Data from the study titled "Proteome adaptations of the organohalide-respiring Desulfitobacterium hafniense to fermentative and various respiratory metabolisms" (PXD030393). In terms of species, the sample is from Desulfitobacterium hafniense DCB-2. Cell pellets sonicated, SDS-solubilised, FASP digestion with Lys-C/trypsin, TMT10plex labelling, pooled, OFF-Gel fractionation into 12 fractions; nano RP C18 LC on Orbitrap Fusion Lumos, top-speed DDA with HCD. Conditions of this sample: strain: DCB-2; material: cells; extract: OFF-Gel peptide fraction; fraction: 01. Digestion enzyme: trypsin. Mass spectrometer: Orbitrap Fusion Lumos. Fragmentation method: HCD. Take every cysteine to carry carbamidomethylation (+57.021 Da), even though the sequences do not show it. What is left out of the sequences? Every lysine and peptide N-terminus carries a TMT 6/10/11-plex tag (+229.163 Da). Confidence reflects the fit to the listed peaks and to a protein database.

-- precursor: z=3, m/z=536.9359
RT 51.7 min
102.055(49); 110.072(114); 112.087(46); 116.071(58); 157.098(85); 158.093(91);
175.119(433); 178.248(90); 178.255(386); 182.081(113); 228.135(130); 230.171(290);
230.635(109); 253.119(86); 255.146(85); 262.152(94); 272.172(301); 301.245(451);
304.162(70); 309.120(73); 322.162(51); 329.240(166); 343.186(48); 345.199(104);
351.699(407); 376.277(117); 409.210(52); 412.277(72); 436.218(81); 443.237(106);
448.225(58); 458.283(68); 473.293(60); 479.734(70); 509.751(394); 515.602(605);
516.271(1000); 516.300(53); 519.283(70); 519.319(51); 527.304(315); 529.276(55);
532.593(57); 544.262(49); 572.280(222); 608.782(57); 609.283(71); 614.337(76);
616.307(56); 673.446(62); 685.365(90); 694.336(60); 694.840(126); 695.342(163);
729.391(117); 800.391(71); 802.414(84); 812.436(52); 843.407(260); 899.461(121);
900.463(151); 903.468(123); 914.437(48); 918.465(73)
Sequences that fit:
  VM(ox)DSNDLERER	firm
Modifications: oxidation on M2
Molecular formula: C61[13C]4H110N19[15N]O25S
Matched intensity: 48%
Cleavages seen: 7 of 10
Protein: Large ribosomal subunit assembly factor BipA (bipA, B8FWE0)
Location: 43-53
Protein's organism: Desulfitobacterium hafniense
Stretches of unproven order: M2-D3, S4-N5, L7-E8
Peak identities:
imm(E) 102.055
imm(R-NH3) 112.087
y1-NH3 158.093
y1 175.119
whole tag 230.171
y3^2 230.635
a1 301.245
y2 304.162
b1 329.240
y5-NH3^2 343.186
y5^2 351.699
y6^2 409.210
b2-CH4SO 412.277
y3-NH3 443.237
y8^2 509.751
parent-CH4SO^3 515.602
b3-CH4SO 527.304
y4-NH3 572.280
b4-CH4SO 614.337
y5-NH3 685.365
y6-NH3 800.391
b6-CH4SO 843.407
y7-NH3 914.437